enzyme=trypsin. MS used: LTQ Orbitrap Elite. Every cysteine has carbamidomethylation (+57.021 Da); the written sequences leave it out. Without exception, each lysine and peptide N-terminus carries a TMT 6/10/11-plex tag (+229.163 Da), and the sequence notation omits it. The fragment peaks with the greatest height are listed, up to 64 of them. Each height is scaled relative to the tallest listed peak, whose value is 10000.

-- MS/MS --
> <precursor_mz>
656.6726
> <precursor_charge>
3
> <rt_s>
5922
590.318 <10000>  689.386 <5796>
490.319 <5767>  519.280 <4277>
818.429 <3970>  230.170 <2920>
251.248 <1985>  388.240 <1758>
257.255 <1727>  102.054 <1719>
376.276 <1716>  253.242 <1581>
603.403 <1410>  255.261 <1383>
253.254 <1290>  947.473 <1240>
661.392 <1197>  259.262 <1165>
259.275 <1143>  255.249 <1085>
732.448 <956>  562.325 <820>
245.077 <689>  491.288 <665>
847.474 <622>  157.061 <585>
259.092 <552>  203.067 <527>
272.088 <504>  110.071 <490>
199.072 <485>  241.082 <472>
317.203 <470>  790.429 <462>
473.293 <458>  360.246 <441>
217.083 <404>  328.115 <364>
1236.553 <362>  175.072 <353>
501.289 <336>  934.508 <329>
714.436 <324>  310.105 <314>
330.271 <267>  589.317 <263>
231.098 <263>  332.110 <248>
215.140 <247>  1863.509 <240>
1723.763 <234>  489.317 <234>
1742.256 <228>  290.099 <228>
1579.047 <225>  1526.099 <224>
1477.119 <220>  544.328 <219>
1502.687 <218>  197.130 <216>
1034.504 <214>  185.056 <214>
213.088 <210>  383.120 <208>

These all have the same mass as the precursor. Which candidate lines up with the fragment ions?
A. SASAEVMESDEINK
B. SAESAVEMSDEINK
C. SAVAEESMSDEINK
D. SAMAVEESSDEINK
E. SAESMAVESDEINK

Which one? D, SAMAVEESSDEINK. In terms of matched b and y ions, the counts are 10 for A, 10 for B, 10 for C, 15 for D and 10 for E.

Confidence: 0.99
Peak assignments: 102.054 = immonium E, 157.061 = internal SS-H2O, 175.072 = internal SS, 185.056 = internal SD-H2O, 199.072 = internal ES-H2O, 203.067 = internal SD, 217.083 = internal ES, 230.170 = tag ion, 231.098 = internal EE-CO, 241.082 = internal EE-H2O, 245.077 = internal DE, 259.092 = internal EE, 272.088 = internal SSD-H2O, 290.099 = internal SSD, 317.203 = b1, 332.110 = internal SDE, 360.246 = a2, 376.276 = y1, 388.240 = b2, 473.293 = y2-NH3, 490.319 = y2, 491.288 = a3, 519.280 = b3, 562.325 = a4, 590.318 = b4, 603.403 = y3, 661.392 = a5, 689.386 = b5, 714.436 = y4-H2O, 732.448 = y4, 790.429 = a6, 818.429 = b6, 847.474 = y5, 934.508 = y6, 947.473 = b7, 1034.504 = b8, 1236.553 = b10